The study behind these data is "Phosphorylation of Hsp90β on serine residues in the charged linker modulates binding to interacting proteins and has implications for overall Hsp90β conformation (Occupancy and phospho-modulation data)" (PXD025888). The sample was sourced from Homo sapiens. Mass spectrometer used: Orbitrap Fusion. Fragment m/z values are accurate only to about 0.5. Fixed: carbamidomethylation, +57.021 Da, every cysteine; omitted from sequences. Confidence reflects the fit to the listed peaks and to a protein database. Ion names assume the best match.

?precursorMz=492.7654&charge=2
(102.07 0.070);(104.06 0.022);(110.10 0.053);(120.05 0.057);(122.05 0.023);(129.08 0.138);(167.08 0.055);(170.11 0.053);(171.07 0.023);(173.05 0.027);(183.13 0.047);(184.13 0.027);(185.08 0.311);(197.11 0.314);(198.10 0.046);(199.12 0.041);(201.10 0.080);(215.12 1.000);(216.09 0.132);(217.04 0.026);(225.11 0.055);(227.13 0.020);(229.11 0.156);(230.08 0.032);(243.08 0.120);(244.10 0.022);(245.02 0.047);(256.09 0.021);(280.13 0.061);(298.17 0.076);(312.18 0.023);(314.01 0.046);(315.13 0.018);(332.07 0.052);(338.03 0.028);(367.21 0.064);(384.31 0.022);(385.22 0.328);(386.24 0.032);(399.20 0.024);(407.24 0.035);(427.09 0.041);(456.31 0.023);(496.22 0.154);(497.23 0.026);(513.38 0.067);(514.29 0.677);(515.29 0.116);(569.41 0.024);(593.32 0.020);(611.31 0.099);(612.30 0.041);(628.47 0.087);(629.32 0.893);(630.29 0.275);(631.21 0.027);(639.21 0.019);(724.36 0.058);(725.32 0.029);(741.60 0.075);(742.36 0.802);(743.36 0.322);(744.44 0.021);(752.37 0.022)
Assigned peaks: 185.08 y1 +R(+10); 298.17 y2 +L; 385.22 y3 +S; 514.29 y4 +E; 629.32 y5 +D; 742.36 y6 +L; 243.08 b2 +EI; 167.08 y1-H2O; 280.13 y2-H2O; 367.21 y3-H2O; 496.22 y4-H2O; 611.31 y5-H2O; 724.36 y6-H2O; 225.11 b2-H2O; 102.07 a1; 215.12 a2; 386.24 y3 M+1; 515.29 y4 M+1; 630.29 y5 M+1; 743.36 y6 M+1
Peptide matches:
* EILDESLR(+10), 0.99
Modifications: a heavy SILAC label on R8
Calculated monoisotopic mass: 983.5163 Da
Matched intensity: 72%
Bond coverage: 6 of 7
Taxon: Homo sapiens
Neutral mass: 983.516 Da
Residues whose order the peaks leave open: E1-I2